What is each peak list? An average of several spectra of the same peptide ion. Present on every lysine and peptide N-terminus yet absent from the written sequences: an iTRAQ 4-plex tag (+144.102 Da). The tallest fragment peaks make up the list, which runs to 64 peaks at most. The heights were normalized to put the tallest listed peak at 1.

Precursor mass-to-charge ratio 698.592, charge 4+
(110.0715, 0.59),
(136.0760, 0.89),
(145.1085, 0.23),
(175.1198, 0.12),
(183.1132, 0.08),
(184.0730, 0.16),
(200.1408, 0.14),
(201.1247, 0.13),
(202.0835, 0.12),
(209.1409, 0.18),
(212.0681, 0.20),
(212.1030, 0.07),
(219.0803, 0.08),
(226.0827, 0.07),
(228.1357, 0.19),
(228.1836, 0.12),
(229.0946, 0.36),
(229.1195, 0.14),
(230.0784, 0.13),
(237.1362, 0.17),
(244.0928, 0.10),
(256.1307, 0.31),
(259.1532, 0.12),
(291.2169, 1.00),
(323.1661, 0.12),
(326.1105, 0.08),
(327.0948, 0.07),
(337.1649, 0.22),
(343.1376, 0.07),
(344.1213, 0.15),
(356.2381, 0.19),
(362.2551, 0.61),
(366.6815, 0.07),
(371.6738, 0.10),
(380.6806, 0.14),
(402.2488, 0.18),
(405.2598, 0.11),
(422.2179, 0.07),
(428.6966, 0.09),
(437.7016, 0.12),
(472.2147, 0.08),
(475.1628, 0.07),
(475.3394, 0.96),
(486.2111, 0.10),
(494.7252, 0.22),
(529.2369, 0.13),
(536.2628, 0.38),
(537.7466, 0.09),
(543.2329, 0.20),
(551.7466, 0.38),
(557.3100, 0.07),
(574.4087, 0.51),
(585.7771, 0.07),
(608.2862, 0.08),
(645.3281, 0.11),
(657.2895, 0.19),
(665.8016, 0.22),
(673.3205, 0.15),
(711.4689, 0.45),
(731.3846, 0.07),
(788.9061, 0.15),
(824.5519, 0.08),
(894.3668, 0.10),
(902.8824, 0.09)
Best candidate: NYNHSNNNIDMNNDYIHVLAK
Confidence: 99%
PTMs: only the fixed ones; Order not fixed by the main ion series: M11-D14
Labelled peaks:
* 110.0715 = immonium H
* 136.0760 = immonium Y
* 145.1085 = whole tag
* 184.0730 = int. SN-H2O
* 200.1408 = int. NI-CO
* 201.1247 = int. ID-CO
* 202.0835 = int. SN
* 209.1409 = int. HV-CO
* 228.1357 = int. NI
* 229.0946 = int. NN
* 229.1195 = int. ID
* 230.0784 = int. ND
* 237.1362 = int. HV
* 259.1532 = b1+
* 291.2169 = y1+
* 337.1649 = b4++
* 343.1376 = int. NNN
* 344.1213 = int. NND
* 356.2381 = y5++
* 362.2551 = y2+
* 371.6738 = b5-H2O++
* 380.6806 = b5++
* 422.2179 = b2+
* 428.6966 = b6-H2O++
* 437.7016 = b6++
* 475.1628 = int. DMNN
* 475.3394 = y3+
* 486.2111 = b7-NH3++
* 494.7252 = b7++
* 529.2369 = int. DYIH
* 536.2628 = b3+
* 543.2329 = b8-NH3++
* 551.7466 = b8++
* 574.4087 = y4+
* 608.2862 = b9++
* 645.3281 = a4+
* 657.2895 = b10-NH3++
* 665.8016 = b10++
* 673.3205 = b4+
* 711.4689 = y5+
* 731.3846 = y11++
* 788.9061 = y12++
* 824.5519 = y6+
* 894.3668 = b14-NH3++
* 902.8824 = b14++

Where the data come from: Species: Plasmodium falciparum. Note that fragmentation was by HCD.